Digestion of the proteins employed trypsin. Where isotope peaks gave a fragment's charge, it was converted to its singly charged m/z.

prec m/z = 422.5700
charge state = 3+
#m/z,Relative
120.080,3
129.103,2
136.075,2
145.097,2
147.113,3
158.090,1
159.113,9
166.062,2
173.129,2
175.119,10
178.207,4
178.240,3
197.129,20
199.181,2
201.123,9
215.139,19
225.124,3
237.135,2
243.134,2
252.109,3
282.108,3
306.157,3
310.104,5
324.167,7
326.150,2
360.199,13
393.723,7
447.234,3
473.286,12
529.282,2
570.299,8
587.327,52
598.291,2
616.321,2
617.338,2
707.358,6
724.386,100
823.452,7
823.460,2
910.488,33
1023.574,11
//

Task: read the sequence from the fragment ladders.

Charge 3+ and m/z 422.5700 put the neutral mass of the precursor at 1264.688 Da.

y ladder from the C-terminus, baseline water + proton = 19.018:
y1 175.119: +156.101 = R
y3 360.199: +185.080 = a gap that fits A + N, or G + Q (order open)
y4 473.286: +113.087 = L/I
y5 587.327: +114.041 = N
y6 724.386: +137.059 = H
y7 823.452: +99.066 = V
y8 910.488: +87.036 = S
y9 1023.574: +113.086 = L/I
Subtracting the last y ion from MH+: 242.12 = a gap that fits E + L/I, or K + N, or N + Q (order open)

Together the steps give <242.12>LSVHNL<185.080>R, with each open stretch written as its mass. L = Leu or Ile.

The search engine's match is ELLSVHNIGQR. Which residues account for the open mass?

242.12: EL, 242.127 by calculation
185.080: GQ, 185.080 by calculation
The whole peptide comes to 1264.689 Da, against 1264.688 measured.

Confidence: 0.99
Marked peaks: 158.090 [y1-17]; 173.129 [internal LS-28]; 175.119 [y1]; 201.123 [internal LS]; 215.139 [a2]; 225.124 [b2-18]; 237.135 [internal VH]; 243.134 [b2]; 252.109 [internal HN]; 306.157 [internal SVH-18]; 324.167 [internal SVH]; 360.199 [y3]; 447.234 [y8-17^2]; 473.286 [y4]; 570.299 [y5-17]; 587.327 [y5]; 707.358 [y6-17]; 724.386 [y6]; 823.452 [y7]; 910.488 [y8]; 1023.574 [y9]